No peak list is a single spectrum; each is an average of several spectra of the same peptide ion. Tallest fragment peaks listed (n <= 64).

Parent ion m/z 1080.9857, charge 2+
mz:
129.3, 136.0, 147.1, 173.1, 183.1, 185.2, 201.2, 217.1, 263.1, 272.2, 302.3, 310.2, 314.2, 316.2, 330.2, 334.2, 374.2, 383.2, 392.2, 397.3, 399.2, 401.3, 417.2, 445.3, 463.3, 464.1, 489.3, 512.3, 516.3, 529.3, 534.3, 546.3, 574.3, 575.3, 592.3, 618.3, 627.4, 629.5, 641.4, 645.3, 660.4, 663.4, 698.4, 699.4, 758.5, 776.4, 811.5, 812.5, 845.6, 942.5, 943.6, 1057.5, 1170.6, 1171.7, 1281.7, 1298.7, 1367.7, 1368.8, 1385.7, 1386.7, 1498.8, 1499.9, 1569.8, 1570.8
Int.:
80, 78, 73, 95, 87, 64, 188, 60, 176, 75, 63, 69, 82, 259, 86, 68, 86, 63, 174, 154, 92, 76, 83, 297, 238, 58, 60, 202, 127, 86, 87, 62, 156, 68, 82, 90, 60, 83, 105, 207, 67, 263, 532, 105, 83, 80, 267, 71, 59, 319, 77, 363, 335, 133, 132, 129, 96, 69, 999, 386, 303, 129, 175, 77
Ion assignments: 147.1 y1, 310.2 y2, 397.3 y3, 512.3 y4, 641.4 y5, 698.4 y6, 811.5 y7, 942.5 y8, 1057.5 y9, 529.3 y9 2+, 1170.6 y10, 1298.7 y11, 1385.7 y12, 1498.8 y13, 1569.8 y14, 201.2 b2, 463.3 b4, 592.3 b5, 663.4 b6, 776.4 b7, 1281.7 y11-NH3, 1367.7 y12-H2O, 183.1 b2-H2O, 330.2 b3-H2O, 445.3 b4-H2O, 574.3 b5-H2O, 645.3 b6-H2O, 758.5 b7-H2O, 845.6 b8-H2O, 173.1 a2, 464.1 b4 13C, 699.4 y6 13C, 812.5 y7 13C, 943.6 y8 13C, 1171.7 y10 13C, 1386.7 y12 13C, 1499.9 y13 13C, 1570.8 y14 13C
Likeliest peptide: EAFDEAISQLDMLGEDSYK
ID confidence: secure
Other contenders: none close
Molecular formula: C93H141N21O36S
Explained intensity: 76%
Cleavages seen: 16 of 18
Order taken from the database: E1-A2, F3-D4

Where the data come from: Species sampled: Zea mays. MS/MS fragmentation: HCD. Expect fragment mass errors of up to 0.5 m/z.